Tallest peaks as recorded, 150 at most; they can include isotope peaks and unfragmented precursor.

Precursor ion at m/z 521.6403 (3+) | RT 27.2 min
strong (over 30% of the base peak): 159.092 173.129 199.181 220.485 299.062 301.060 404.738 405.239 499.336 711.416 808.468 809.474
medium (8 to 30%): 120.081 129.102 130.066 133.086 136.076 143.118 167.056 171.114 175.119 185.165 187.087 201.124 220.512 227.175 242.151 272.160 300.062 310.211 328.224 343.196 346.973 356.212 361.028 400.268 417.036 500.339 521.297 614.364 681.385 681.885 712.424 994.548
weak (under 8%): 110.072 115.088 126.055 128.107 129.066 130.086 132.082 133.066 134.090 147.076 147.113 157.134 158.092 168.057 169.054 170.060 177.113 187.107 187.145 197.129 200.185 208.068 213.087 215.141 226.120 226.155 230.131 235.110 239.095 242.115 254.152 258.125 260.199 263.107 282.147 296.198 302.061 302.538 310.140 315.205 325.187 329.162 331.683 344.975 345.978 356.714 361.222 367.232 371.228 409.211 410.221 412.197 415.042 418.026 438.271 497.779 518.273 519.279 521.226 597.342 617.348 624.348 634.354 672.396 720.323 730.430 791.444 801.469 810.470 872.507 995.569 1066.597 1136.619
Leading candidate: ILTVAAWPPDVPKR 99%
Modifications: none
Theoretical neutral mass: 1561.8980 Da
Precursor error: +0.7 ppm
Intensity explained: 62%
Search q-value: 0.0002
Protein match: Serine/threonine-protein kinase ROP18 (ROP18, Q2PAY2)
Location: 227-240
Organism: Toxoplasma gondii
Precursor neutral mass: 1561.899 Da
Fragment ions: 143.118 (VA-CO internal), 158.092 (y1-NH3), 159.092 (immonium W), 171.114 (VA internal), 173.129 (TV-CO internal), 175.119 (y1), 187.145 (LT-CO internal), 197.129 (VP internal), 199.181 (a2), 200.185 (a2 isotope), 201.124 (TV internal), 213.087 (PD internal), 215.141 (LT internal), 226.155 (PK internal), 227.175 (b2), 230.131 (AW-CO internal), 242.151 (VAA internal), 254.152 (TVA-H2O internal), 258.125 (AW internal), 272.160 (TVA internal), 310.140 (PPD internal), 310.211 (b3-H2O), 328.224 (b3), 329.162 (AAW internal), 343.196 (TVAA internal), 356.212 (y6 2+), 356.714 (y6 2+ isotope), 400.268 (y3), 404.738 (y7 2+), 405.239 (y7 2+ isotope), 409.211 (PPDV internal), 497.779 (y8 2+), 499.336 (y4), 500.339 (y4 isotope), 597.342 (y5-NH3), 614.364 (y5), 634.354 (PPDVPK internal), 711.416 (y6), 712.424 (y6 isotope), 791.444 (y7-NH3), 808.468 (y7), 809.474 (y7 isotope), 810.470 (y7 2nd isotope), 994.548 (y8), 1136.619 (y10)

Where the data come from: Sample organism: Toxoplasma gondii RH. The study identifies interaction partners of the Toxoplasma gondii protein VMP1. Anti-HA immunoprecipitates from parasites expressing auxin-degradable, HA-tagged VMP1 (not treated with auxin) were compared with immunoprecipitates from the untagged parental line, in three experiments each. Conditions of this sample: strain: RH TIR1; material: tachyzoites grown in human foreskin fibroblasts; genotype: VMP1 auxin-inducible degron, HA-tagged; treatment: no auxin (IAA); time: 48 h post-infection; extract: anti-HA immunoprecipitate. Digest: trypsin. Instrument used: Q Exactive HF. Fragmentation used: HCD.